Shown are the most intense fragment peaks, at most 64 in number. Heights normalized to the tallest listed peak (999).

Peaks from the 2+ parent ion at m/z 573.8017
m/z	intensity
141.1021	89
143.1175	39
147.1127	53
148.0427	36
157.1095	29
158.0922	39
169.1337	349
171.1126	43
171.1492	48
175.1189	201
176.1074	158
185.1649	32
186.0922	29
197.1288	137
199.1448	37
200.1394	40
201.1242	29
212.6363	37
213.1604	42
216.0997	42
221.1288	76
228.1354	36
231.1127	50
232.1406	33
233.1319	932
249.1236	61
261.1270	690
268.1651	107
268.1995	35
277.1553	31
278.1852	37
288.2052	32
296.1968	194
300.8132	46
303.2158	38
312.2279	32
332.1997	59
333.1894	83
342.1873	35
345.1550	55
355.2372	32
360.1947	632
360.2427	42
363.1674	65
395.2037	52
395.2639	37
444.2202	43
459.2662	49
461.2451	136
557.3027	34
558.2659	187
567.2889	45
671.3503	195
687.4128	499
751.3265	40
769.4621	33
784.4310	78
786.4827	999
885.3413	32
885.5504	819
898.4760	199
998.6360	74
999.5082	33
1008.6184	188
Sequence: FTNLLYYGR, probability 0.99
Modifications: none; Chemical formula: C55H79N13O14; Cleavages seen: 7 of 8; Neutral mass: 1145.589 Da; Order not fixed by the main ion series: F1-T2
Annotation: 175.1189 [y1] | 232.1406 [y2] | 395.2037 [y3] | 558.2659 [y4] | 671.3503 [y5] | 784.4310 [y6] | 898.4760 [y7] | 249.1236 [b2] | 363.1674 [b3] | 157.1095 [y1-18] | 158.0922 [y1-17] | 231.1127 [b2-18] | 345.1550 [b3-18] | 221.1288 [a2]
Likely co-fragmented peptide: M[Oxidation]LVVLLQGTR, charge 2, m/z 573.34; its peaks: 261.1270 [b2] | 333.1894 [y3] | 360.1947 [b3] | 459.2662 [b4] | 461.2451 [y4] | 687.4128 [y6] | 786.4827 [y7] | 885.5504 [y8] | 998.6360 [y9]

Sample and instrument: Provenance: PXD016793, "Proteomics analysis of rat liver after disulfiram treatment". Species sampled: Rattus norvegicus. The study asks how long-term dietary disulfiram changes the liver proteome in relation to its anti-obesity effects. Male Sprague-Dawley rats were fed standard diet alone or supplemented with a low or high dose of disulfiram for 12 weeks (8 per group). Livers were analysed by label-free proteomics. Recorded for this sample: strain: Sprague-Dawley; material: liver; treatment: disulfiram; dose: 100 mg/kg body weight; medium: standard diet; time: 12 weeks. Digestion was done with trypsin. The spectra come from Q Exactive, and fragmentation was by HCD.